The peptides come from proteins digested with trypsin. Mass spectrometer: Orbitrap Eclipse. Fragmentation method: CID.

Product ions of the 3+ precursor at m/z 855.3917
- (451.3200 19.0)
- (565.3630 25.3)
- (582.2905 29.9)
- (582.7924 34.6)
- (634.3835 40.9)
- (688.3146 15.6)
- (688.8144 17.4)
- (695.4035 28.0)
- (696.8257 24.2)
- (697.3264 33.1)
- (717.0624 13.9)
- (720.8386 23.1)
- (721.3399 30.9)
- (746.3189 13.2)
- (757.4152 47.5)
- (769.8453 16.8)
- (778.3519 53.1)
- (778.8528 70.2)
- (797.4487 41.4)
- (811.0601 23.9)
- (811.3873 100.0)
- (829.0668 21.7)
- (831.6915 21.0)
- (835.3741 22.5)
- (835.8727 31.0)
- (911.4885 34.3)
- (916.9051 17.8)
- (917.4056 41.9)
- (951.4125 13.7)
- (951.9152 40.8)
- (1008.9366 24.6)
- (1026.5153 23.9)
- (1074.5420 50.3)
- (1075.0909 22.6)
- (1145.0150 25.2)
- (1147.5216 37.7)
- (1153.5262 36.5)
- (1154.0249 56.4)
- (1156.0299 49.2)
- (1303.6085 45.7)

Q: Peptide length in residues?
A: 15 amino acid residues.

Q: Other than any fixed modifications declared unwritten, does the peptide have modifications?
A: Yes: a TMTpro tag on the N-terminus, phosphorylation on S13 and a TMTpro tag on K15.

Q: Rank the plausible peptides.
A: [+304.2071]-NYITYDNDHDNYS[+79.9663]NK[+304.2071]
Posterior probability: 0.99

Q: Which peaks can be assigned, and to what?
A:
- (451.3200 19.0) y1
- (565.3630 25.3) y2
- (582.2905 29.9) y7-H3PO4++
- (582.7924 34.6) y7-H3PO4++ isotope
- (634.3835 40.9) y3-H3PO4
- (688.3146 15.6) unassigned
- (688.8144 17.4) unassigned
- (695.4035 28.0) b3
- (696.8257 24.2) y9-H3PO4++
- (697.3264 33.1) y9-H3PO4++ isotope
- (717.0624 13.9) unassigned
- (720.8386 23.1) b9++
- (721.3399 30.9) b9++ isotope
- (746.3189 13.2) unassigned
- (757.4152 47.5) unassigned
- (769.8453 16.8) b10-NH3++
- (778.3519 53.1) b10++
- (778.8528 70.2) b10++ isotope
- (797.4487 41.4) y4-H3PO4
- (811.0601 23.9) unassigned
- (811.3873 100.0) unassigned
- (829.0668 21.7) unassigned
- (831.6915 21.0) unassigned
- (835.3741 22.5) b11++
- (835.8727 31.0) y11-H3PO4++
- (911.4885 34.3) y5-H3PO4
- (916.9051 17.8) b12++
- (917.4056 41.9) unassigned
- (951.4125 13.7) b13-H3PO4++
- (951.9152 40.8) unassigned
- (1008.9366 24.6) unassigned
- (1026.5153 23.9) y6-H3PO4
- (1074.5420 50.3) b6
- (1075.0909 22.6) unassigned
- (1145.0150 25.2) unassigned
- (1147.5216 37.7) unassigned
- (1153.5262 36.5) unassigned
- (1154.0249 56.4) unassigned
- (1156.0299 49.2) unassigned
- (1303.6085 45.7) b8

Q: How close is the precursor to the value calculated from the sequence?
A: Error +0.7 ppm vs. calculated m/z 855.3911.

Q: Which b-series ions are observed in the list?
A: b3, b6, b8, b9, b10, b11 and b12.